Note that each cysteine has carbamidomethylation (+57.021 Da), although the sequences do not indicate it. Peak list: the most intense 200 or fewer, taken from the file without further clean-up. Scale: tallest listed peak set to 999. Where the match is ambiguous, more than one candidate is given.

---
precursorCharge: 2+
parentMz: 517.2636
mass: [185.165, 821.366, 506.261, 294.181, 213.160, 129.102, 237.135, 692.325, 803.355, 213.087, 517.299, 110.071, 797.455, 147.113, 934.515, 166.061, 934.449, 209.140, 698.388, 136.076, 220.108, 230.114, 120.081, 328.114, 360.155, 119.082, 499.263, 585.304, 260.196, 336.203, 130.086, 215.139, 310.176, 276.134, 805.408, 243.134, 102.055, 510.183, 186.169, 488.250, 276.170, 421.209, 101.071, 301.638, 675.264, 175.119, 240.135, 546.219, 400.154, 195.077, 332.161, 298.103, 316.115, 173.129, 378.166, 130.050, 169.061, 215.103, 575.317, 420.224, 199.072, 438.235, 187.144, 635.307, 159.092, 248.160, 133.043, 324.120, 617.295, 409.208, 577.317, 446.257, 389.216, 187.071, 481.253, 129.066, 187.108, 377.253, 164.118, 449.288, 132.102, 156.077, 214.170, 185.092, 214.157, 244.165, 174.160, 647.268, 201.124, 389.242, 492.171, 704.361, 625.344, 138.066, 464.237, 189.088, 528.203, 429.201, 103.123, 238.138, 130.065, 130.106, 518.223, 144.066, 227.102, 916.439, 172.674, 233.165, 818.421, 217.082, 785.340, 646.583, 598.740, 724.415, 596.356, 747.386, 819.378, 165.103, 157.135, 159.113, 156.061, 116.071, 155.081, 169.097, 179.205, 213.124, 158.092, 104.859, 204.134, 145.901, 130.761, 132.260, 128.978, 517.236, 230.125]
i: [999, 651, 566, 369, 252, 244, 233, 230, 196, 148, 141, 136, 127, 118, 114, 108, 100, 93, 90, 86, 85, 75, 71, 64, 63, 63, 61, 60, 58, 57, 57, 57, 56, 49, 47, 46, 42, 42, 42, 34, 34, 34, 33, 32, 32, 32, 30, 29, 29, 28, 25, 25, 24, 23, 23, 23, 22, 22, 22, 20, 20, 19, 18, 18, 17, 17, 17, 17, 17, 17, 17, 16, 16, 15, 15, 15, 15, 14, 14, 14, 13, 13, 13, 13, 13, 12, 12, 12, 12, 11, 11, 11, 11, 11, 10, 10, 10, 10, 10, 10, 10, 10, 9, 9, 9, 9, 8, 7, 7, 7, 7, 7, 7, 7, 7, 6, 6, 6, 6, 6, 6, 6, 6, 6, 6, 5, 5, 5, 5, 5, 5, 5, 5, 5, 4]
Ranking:
#1 VIEGEPDFK [99%]
Mods: none | Theoretical neutral mass: 1032.5128 Da | Error: -0.1 ppm | Observed mass: 1032.513 Da | Residues whose order the peaks leave open: none
Peak assignments: [(102.055, "E immonium"), (120.081, "F immonium"), (129.102, "y1-H2O"), (130.086, "y1-NH3"), (147.113, "y1"), (169.061, "internal-EG-H2O"), (185.092, "internal-PD-CO"), (185.165, "a2"), (186.169, "a2 isotope"), (187.071, "internal-EG"), (213.087, "internal-PD"), (213.160, "b2"), (215.139, "internal-IE-CO"), (227.102, "internal-EP"), (243.134, "internal-IE"), (276.170, "y2-H2O"), (294.181, "y2"), (298.103, "internal-EGE-H2O"), (316.115, "internal-EGE"), (360.155, "internal-PDF"), (409.208, "y3"), (429.201, "internal-IEGE"), (488.250, "y4-H2O"), (506.261, "y4"), (617.295, "y5-H2O"), (635.307, "y5"), (692.325, "y6"), (803.355, "y7-H2O"), (821.366, "y7"), (916.439, "y8-H2O"), (934.449, "y8")]

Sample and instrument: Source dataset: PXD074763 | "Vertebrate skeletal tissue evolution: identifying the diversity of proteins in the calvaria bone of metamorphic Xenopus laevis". Sample: Xenopus laevis. The study characterises the protein composition of calvaria (frontoparietal) bone from metamorphic Xenopus laevis tadpoles, to compare variation between sister proteins produced by gene duplication. Bone matrix proteins were extracted sequentially with guanidine (E1) and then EDTA (E2) and analysed by shotgun proteomics. Sample conditions: material: calvaria bone (frontoparietal); time: stage NF60 (metamorphic tadpole). Digestion enzyme: trypsin. Spectra were acquired on Q Exactive HF-X. Where isotope peaks gave a fragment's charge, it was converted to its singly charged m/z.